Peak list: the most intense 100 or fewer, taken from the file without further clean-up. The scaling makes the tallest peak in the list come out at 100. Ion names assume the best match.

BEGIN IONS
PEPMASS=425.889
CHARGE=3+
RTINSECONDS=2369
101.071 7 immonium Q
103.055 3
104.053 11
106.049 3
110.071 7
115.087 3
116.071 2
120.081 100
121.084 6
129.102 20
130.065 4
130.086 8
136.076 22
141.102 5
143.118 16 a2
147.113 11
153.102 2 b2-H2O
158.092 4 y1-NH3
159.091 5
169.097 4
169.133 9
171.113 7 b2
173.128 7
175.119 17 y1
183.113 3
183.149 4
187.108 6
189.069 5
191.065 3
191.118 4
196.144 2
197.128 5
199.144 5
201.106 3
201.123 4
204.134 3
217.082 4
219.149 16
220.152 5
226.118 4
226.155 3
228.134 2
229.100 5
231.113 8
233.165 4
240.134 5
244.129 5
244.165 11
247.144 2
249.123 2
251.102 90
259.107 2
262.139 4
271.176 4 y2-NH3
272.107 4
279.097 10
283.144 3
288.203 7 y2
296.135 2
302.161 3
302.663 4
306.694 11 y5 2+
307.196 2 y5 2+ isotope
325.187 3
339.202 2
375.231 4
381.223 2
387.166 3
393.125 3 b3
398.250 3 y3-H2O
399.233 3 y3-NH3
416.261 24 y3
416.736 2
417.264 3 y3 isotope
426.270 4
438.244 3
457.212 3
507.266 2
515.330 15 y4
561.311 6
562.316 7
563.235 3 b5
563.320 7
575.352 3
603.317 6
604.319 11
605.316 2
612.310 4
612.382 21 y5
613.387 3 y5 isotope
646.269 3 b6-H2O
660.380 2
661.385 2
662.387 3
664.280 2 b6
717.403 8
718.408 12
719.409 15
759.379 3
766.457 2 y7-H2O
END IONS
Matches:
1. GLC[+119.0041]VATPVQLR (0.90)
Modified residues: cysteinylation on C3 | Share of listed intensity explained: 21% | Measured neutral mass: 1274.645 Da

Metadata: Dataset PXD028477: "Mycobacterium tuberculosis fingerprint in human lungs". Organisms in this study: Homo sapiens and Mycobacterium tuberculosis H37Rv. Sample conditions: material: exhaled breath condensate; extract: total protein, trypsin digest. Protein digestion was performed with trypsin. Measurements were performed with Q Exactive HF-X as the instrument.